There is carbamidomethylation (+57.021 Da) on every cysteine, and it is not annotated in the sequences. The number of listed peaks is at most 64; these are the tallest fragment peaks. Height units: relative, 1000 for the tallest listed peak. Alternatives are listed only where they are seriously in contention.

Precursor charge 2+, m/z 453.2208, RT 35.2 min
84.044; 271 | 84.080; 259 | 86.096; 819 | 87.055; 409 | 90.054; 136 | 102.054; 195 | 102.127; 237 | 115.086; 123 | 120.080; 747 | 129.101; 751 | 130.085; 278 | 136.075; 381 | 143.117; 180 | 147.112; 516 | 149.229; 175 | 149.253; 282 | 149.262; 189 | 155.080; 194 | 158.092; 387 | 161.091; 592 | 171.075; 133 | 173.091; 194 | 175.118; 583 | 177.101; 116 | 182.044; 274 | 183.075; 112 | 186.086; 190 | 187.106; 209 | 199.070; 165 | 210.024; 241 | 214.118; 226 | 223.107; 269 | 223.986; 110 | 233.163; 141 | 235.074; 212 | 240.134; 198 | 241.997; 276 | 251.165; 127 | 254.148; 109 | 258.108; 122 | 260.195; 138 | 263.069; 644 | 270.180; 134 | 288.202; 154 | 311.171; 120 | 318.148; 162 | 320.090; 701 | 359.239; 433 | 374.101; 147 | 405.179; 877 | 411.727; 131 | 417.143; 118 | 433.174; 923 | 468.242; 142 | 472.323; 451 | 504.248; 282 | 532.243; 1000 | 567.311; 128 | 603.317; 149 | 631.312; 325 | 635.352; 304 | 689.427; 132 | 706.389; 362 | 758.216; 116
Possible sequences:
* DM[Oxidation]GIVVNAA, 0.99
Modifications: oxidation on M2 | Chemical formula: C37H64N10O14S | Bond coverage: 7 of 8 | Neutral mass: 904.427 Da | Cleavage: one end was not made by the enzyme | Order taken from the database: D1-M2
Assignments: 90.054 y1; 161.091 y2; 263.069 b2; 320.090 b3; 433.174 b4; 532.243 b5; 631.312 b6; 258.108 y3-17; 199.070 b2-64; 468.242 b5-64; 567.311 b6-64; 235.074 a2; 405.179 a4; 504.248 a5; 603.317 a6; 270.180 int GIV; 318.148 int M[Oxidation]GI; 86.096 imm(L/I); 87.055 imm(N)

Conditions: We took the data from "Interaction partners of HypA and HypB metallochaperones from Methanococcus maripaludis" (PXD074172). Organism of origin: Methanococcus maripaludis. Experimental condition: material: Strep-Tactin affinity-purified protein complexes. The proteins had been digested by trypsin. Data acquired on Orbitrap Fusion Lumos.